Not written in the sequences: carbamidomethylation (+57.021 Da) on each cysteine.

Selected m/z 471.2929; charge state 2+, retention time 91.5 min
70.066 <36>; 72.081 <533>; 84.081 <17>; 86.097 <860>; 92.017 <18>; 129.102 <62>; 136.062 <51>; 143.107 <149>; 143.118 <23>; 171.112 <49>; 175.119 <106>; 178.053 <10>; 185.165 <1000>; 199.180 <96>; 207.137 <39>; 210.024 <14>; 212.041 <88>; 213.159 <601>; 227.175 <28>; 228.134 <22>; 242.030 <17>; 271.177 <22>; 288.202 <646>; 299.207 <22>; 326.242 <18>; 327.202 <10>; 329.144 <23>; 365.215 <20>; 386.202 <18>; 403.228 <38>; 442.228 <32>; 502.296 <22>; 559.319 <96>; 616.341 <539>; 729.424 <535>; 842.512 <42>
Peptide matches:
#1 VLLGGVDIR	0.99
PTMs: none | Formula: C42H76N12O12 | Explained intensity: 91% | Bond coverage: 8 of 8 | Taxon: Pseudomonas aeruginosa
Assigned peaks: 72.081 = immonium V, 86.097 = immonium L/I, 143.118 = int. LG-CO, 171.112 = int. LG, 175.119 = y1, 185.165 = a2, 199.180 = int. LL-CO, 213.159 = b2, 227.175 = int. LL, 228.134 = int. LGG, 271.177 = y2-NH3, 288.202 = y2, 326.242 = b3, 327.202 = int. LGGV, 329.144 = int. GGVD, 365.215 = y7²⁺, 386.202 = y3-NH3, 403.228 = y3, 502.296 = y4, 559.319 = y5, 616.341 = y6, 729.424 = y7, 842.512 = y8

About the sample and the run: The material is from Pseudomonas aeruginosa PAO1. Conditions of this sample: strain: PAO1; material: cell lysate; medium: iron-starvation medium. Proteins were cut into peptides with trypsin. The peptides were measured on Q Exactive.